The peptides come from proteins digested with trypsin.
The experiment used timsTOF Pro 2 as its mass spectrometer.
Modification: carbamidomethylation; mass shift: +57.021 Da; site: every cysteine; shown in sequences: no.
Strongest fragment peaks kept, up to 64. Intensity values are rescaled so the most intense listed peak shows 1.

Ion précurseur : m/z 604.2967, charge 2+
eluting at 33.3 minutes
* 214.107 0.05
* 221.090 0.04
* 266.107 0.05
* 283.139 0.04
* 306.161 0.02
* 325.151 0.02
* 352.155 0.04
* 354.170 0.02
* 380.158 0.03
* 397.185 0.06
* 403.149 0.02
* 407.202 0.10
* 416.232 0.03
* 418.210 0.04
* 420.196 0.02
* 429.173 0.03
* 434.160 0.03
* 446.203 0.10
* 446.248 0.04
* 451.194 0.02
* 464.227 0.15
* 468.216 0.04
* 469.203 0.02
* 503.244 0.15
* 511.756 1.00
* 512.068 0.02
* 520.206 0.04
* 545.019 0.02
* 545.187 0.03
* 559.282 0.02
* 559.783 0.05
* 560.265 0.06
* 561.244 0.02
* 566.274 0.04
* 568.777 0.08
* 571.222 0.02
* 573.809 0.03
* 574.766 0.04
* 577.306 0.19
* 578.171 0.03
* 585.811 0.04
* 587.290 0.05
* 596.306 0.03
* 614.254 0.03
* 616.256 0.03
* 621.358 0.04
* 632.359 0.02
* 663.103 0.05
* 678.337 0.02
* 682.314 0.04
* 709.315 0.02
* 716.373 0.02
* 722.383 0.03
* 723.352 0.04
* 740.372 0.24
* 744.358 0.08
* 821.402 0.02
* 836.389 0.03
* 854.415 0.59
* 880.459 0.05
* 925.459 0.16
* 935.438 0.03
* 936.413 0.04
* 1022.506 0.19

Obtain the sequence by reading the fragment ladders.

From precursor m/z 604.2967 and charge 2+, the neutral mass comes to 1206.579 Da.

y ladder from the C-terminus, baseline water + proton = 19.018:
y2 306.161: +287.143 = a gap that fits M + R, or T + W (order open)
y3 407.202: +101.041 = T
y4 464.227: +57.025 = G
y5 577.306: +113.079 = L/I
y6 740.372: +163.066 = Y
y7 854.415: +114.043 = N
y8 925.459: +71.044 = A
y9 1022.506: +97.047 = P
The last y ion falls 185.08 short of MH+, which corresponds to a gap that fits A + N, or G + Q (order open)

Stepping through the b ions from the N-terminus, beginning from a proton (1.007):
b? 283.139: +282.132 = a gap, not read here
b? 468.216: +185.077 = a gap that fits A + N, or G + Q (order open)
b? 744.358: +276.142 = a gap that fits L/I + Y (order open)

Reading, N- to C-terminus: [185.08]PANYLGT[287.143] (unresolved stretches are given as masses). I and L are not distinguished.

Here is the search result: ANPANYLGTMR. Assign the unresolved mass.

185.08 = AN (calculated 185.080)
287.143 = MR (calculated 287.142)
Total: 1206.582 Da calculated, 1206.579 Da from the precursor.

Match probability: 99%
Annotated peaks:
306.161,y2
407.202,y3
464.227,y4
577.306,y5
740.372,y6
854.415,y7
925.459,y8
1022.506,y9
511.756,y9++
568.777,y10++
283.139,b3
468.216,b5
744.358,b7
723.352,y6-NH3
503.244,y9-NH3++
560.265,y10-NH3++
451.194,b5-NH3
614.254,b6-NH3
716.373,a7
397.185,int(NPAN)
446.203,int(PANY)
559.282,int(PANYL)